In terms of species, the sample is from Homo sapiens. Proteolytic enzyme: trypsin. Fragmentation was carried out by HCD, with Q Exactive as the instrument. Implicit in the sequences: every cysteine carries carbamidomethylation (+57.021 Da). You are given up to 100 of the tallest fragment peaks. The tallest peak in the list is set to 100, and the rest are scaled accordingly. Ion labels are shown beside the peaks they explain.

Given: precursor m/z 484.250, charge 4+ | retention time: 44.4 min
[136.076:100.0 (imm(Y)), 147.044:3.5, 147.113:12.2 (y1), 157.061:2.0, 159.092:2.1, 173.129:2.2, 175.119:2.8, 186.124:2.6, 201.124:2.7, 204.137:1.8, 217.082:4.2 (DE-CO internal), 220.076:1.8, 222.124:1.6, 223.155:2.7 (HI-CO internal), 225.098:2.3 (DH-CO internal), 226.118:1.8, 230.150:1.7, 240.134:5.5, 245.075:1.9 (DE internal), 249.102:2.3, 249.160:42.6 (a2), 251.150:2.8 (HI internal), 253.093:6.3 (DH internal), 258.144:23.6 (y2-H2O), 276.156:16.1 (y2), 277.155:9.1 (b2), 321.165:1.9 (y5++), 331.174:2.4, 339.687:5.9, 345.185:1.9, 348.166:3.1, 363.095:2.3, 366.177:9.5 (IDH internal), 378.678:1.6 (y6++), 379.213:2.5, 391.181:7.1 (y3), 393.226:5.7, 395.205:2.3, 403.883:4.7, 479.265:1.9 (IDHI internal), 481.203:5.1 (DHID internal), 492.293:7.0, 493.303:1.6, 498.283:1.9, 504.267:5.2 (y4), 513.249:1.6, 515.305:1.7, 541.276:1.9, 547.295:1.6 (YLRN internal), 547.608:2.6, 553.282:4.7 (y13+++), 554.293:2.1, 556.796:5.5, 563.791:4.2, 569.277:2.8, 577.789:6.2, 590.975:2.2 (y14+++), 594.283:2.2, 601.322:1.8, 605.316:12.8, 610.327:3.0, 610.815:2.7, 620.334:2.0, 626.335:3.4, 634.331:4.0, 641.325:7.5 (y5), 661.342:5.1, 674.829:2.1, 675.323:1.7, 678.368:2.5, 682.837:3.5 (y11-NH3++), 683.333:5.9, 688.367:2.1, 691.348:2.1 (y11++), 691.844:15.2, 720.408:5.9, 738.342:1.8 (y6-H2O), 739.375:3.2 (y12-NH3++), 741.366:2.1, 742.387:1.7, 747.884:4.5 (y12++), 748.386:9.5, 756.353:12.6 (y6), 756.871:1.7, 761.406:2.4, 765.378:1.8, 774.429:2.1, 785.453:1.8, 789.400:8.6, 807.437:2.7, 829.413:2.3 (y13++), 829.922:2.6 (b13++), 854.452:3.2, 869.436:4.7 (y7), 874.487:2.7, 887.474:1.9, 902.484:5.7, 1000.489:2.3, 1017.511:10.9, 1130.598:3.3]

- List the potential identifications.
  1. YLYLRNNQIDHIDEK (prob. 99%)

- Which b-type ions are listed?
  b2 and b13.

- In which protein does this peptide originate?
  Lumican (LUM, P51884), residues 70 to 84.